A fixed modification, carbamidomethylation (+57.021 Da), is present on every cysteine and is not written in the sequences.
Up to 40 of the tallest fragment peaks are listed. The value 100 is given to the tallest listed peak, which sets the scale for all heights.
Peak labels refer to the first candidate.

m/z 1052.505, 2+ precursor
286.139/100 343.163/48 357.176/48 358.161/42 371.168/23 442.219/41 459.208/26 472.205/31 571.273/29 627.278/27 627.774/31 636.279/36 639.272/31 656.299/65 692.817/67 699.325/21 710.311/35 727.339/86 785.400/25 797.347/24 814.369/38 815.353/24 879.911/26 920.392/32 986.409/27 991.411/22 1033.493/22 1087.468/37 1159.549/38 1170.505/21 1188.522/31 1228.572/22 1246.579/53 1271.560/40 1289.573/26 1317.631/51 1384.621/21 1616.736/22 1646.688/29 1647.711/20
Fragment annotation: [(286.14, "b3"), (343.16, "int(DLN)"), (357.18, "b4"), (358.16, "int(LED)"), (371.17, "int(AGNQ)"), (459.21, "int(TLED)"), (472.21, "int(EDLN)"), (639.27, "b7-NH3"), (656.30, "b7"), (710.31, "b8-NH3"), (727.34, "b8"), (797.35, "b9-NH3"), (814.37, "b9"), (986.41, "b11"), (1087.47, "b12"), (1170.51, "b13-H2O"), (1188.52, "b13"), (1271.56, "b14-H2O"), (1289.57, "b14"), (1384.62, "b15-H2O"), (1646.69, "b17")]
Best match: DVAAGNQASGDTTTLEDLNVL
How sure: 0.99
Molecular formula: C86H142N24O37; Calculated mass: 2102.9968 Da; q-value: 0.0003; Source protein: Acetyl-coenzyme A synthetase (acsA, Q1D984); Position in protein: 630-650; Organism: Myxococcus xanthus; Observed mass: 2102.995 Da; Termini: one end was not made by the enzyme; Order not fixed by the main ion series: D1-A3, G5-Q7, G10-D11, L15-D17, L18-L21

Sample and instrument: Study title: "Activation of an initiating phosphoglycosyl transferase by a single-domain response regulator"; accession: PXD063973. Sample species: Myxococcus xanthus DK 1622. Recorded for this sample: strain: DK1622 background; material: cells. Proteolysis was carried out with trypsin. The instrument was Orbitrap Exploris 480, and the fragmentation method was HCD.